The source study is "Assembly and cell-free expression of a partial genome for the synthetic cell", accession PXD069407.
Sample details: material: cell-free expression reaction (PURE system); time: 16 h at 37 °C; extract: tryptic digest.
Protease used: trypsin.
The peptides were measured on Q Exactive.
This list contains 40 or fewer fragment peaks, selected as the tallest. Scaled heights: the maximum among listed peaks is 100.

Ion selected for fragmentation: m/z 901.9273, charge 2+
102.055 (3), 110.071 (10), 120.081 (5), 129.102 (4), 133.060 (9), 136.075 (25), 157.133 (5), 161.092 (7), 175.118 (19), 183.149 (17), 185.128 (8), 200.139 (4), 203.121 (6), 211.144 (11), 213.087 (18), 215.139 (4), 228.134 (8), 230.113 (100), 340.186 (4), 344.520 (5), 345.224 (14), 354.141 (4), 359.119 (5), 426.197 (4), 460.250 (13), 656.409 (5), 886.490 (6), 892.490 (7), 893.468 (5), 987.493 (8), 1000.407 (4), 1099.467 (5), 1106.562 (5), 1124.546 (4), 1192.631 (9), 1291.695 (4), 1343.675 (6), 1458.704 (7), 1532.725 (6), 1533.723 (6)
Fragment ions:
133.060,y1+ +N
230.113,y2+ +P
886.490,y8+
359.119,b3+ +EDN
213.087,y2-NH3+
1000.407,b9-H2O+
1099.467,b10-H2O+
102.055,a1+
Proposed peptides:
* EDNIEMQGTVLETLPN (0.85)
Modified residues: none | Mass error: -0.2 ppm | Share of listed intensity explained: 38% | Order not shown by the fragments: E1-N3, I4-G8, T9-L14